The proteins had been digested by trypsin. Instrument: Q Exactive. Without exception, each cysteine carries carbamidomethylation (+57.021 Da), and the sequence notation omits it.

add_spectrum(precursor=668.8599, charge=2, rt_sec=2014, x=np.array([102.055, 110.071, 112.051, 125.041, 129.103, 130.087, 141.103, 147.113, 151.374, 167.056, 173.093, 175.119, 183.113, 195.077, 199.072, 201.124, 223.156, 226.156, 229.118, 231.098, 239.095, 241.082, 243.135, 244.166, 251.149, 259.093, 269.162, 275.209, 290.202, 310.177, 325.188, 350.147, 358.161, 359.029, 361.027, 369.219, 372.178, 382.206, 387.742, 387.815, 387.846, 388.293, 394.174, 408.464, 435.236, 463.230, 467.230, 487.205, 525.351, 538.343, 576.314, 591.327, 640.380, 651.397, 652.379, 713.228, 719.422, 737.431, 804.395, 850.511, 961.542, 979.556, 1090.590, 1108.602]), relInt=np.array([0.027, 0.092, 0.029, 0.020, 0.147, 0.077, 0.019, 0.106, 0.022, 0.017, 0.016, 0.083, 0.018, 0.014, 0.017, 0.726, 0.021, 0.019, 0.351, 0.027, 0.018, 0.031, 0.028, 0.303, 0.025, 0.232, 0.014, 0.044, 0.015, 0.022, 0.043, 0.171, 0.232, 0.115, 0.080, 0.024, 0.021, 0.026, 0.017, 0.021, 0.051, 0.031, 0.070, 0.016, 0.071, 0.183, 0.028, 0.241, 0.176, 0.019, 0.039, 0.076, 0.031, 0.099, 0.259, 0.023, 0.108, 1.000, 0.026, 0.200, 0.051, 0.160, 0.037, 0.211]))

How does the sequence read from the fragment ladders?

The precursor's neutral mass is 1335.705 Da, given m/z 668.8599 and charge 2+.

y series from the C-terminal end, starting value H2O + H+ (19.018):
y1 147.113: +128.095 = K
y2 275.209: +128.096 = K
y3 388.293: +113.084 = L/I
y4 525.351: +137.058 = H
y5 640.380: +115.029 = D
y6 737.431: +97.051 = P
y7 850.511: +113.080 = L/I
y8 979.556: +129.045 = E
y9 1108.602: +129.046 = E
Whole peptide (MH+) minus the last y ion: 228.11 = possibly D + L/I, or E + V, or M + P

b ions, from the N-terminus, starting at a proton (1.007):
b2 229.118: +228.111 = possibly D + L/I, or E + V, or M + P
b3 358.161: +129.043 = E
b4 487.205: +129.044 = E

Combined: {228.111}EELPDHLKK. These steps give only the mass of each gap. L is written for L/I.

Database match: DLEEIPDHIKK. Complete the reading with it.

228.111 = DL (calculated 228.111)
The peptide's calculated mass is 1335.703 Da.

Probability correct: 99%
Ion assignments:
  102.055 E immonium
  110.071 H immonium
  129.103 y1-H2O
  130.087 y1-NH3
  147.113 y1
  201.124 a2
  223.156 int(HI-CO)
  229.118 b2
  231.098 int(EE-CO)
  241.082 int(EE-H2O)
  243.135 int(LE)
  251.149 int(HI)
  259.093 int(EE)
  275.209 y2
  350.147 int(PDH)
  358.161 b3
  369.219 y6(2+)
  372.178 int(LEE)
  388.293 y3
  463.230 int(IPDH)
  487.205 b4
  525.351 y4
  591.327 int(PDHIK)
  640.380 y5
  719.422 y6-H2O
  737.431 y6
  850.511 y7
  961.542 y8-H2O
  979.556 y8
  1090.590 y9-H2O
  1108.602 y9